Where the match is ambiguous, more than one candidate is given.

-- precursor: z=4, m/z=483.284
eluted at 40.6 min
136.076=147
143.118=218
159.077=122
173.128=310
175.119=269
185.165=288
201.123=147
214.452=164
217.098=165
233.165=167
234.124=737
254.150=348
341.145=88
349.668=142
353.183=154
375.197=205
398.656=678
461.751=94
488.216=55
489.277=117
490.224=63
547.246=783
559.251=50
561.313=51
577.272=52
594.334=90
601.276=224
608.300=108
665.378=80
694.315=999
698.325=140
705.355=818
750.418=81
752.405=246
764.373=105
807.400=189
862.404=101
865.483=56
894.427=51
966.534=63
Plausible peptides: {"VLSPQKPTITLSAYQRK": 0.90}
Bonds covered: 6 of 16; From protein: Nuclear pore complex protein Nup88 (Nup88, Q8CEC0); Taxon: Mus musculus
Ion assignments:
136.076 → imm(Y)
185.165 → a2
594.334 → y4
665.378 → y5
750.418 → b14++
752.405 → y6
865.483 → y7
966.534 → y8

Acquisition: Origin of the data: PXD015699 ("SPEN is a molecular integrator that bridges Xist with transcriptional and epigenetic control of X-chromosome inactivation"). Sample: Mus musculus. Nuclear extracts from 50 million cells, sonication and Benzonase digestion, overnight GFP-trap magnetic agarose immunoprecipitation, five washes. Digestion: trypsin. Mass spectrometer: Q Exactive HF-X. Fragmentation method: HCD.